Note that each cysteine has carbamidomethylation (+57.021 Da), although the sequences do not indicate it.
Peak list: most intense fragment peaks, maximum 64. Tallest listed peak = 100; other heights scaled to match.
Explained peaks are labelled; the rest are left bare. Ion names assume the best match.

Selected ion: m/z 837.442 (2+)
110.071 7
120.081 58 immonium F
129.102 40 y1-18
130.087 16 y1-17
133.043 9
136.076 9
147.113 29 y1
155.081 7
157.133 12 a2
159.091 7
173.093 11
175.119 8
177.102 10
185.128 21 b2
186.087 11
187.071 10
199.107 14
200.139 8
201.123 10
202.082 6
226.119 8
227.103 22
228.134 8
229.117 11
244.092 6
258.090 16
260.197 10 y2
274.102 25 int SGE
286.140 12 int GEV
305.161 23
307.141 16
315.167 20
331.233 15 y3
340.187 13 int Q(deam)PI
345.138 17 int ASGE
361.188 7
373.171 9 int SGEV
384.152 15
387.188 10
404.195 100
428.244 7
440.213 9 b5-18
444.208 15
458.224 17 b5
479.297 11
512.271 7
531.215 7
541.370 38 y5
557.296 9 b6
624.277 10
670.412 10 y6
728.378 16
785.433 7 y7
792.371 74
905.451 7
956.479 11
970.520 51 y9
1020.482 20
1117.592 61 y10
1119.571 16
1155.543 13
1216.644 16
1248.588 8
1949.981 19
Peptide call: LASGEVFGQDQ(deam)PIALK [0.99]
Calculated monoisotopic mass: 1672.8672 Da | Explained intensity: 43% | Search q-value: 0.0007 | From protein: malate dehydrogenase (NADP(+)) (LOC100837587, I1I014)

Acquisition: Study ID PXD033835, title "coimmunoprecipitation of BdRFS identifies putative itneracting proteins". The biological material was derived from Brachypodium distachyon. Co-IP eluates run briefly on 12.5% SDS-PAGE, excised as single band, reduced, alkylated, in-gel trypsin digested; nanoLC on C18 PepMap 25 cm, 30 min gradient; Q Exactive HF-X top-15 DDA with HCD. Sample conditions: material: leaf; health: healthy; extract: co-immunoprecipitation eluate, in-gel trypsin digest. enzyme=trypsin. The peak lists were processed by MaxQuant, which moves fragments of known charge to their 1+ m/z.